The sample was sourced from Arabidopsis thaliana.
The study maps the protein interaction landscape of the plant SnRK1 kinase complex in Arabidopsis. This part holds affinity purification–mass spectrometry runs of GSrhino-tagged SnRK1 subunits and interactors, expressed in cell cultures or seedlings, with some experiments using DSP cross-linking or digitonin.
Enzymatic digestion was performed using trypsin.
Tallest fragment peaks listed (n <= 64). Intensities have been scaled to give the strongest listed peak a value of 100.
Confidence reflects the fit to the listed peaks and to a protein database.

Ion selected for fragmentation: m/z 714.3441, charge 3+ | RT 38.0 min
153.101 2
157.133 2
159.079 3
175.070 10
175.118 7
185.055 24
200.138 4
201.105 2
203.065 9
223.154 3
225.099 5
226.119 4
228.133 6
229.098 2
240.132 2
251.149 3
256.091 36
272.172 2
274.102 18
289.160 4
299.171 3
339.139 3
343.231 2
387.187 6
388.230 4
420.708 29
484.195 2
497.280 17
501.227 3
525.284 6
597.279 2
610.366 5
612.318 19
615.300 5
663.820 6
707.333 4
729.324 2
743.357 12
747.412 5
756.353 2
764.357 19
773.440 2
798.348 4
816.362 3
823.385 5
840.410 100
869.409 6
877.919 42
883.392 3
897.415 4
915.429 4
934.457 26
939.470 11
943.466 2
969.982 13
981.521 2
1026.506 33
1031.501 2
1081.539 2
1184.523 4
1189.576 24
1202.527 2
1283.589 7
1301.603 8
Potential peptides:
* DSALNINSHYSVPMSHVNR - very strong
Modified residues: none | Formula: C90H141N29O30S | Monoisotopic mass: 2140.0120 Da | Precursor error: -0.7 ppm | Intensity explained: 86% | Measured neutral mass: 2140.010 Da | Order not fixed by the main ion series: D1-S2
Peak labels: a2 = 175.070, y1 = 175.118, b2-H2O = 185.055, int LN-CO = 200.138, int PM-CO = 201.105, b2 = 203.065, int SH = 225.099, int LN = 228.133, int PM = 229.098, b3-H2O = 256.091, b3 = 274.102, y2 = 289.160, int ALN = 299.171, int NSH = 339.139, b4 = 387.187, y3 = 388.230, y7++ = 420.708, b5-NH3 = 484.195, b5 = 501.227, y4 = 525.284, b6-NH3 = 597.279, y5 = 612.318, y11++ = 663.820, y12++ = 707.333, y6 = 743.357, b14-H2O++ = 756.353, y13++ = 764.357, y7-NH3 = 823.385, y7 = 840.410, y15-NH3++ = 869.409, y15++ = 877.919, y16++ = 934.457, y8 = 939.470, y17++ = 969.982, y9 = 1026.506, b11-H2O = 1184.523, y10 = 1189.576, b11 = 1202.527, b12-H2O = 1283.589, b12 = 1301.603